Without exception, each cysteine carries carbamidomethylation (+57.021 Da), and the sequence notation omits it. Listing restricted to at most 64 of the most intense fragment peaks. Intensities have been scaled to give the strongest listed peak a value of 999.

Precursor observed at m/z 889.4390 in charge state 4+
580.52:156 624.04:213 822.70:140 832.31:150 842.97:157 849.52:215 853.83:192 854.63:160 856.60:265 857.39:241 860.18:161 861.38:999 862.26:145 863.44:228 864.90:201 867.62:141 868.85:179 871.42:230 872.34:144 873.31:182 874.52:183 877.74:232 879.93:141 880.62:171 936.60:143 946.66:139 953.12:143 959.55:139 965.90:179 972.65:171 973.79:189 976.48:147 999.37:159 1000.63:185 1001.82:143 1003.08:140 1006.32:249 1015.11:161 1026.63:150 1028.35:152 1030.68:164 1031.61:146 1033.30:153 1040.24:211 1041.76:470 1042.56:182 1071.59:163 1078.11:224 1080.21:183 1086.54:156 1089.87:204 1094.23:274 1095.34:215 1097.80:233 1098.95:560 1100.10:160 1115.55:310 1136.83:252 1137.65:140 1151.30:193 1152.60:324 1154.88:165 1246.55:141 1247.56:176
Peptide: IPLNTVDLCQVLEEWRDLISPDNDAEKEN[Deamidated]K (prob. 30%) / IPLNTVDLCQVLEEWRDLISPDN[Deamidated]DAEKENK (prob. 25%) / IPLN[Deamidated]TVDLCQVLEEWRDLISPDNDAEKENK (prob. 15%) / IPLNTVDLCQVLEEWR[Deamidated]DLISPDNDAEKENK (prob. 5%)
Precursor neutral mass: 3553.727 Da
Matched peaks, assuming the first: b8-NH3+ (849.52); y16++ (965.90); b9+ (1026.63); y17++ (1030.68); b17++ (1041.76); b28+++ (1098.95); y28+++ (1115.55); b19++ (1154.88); y11+ (1247.56)

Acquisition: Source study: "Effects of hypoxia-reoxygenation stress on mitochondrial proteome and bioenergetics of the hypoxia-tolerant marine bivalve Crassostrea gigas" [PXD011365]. Derived from Magallana gigas. Sample details: material: gill mitochondria; extract: phosphoprotein-enriched mitochondrial proteins. Enzyme: trypsin. Fragment masses are of low resolution, good to about 0.5 m/z.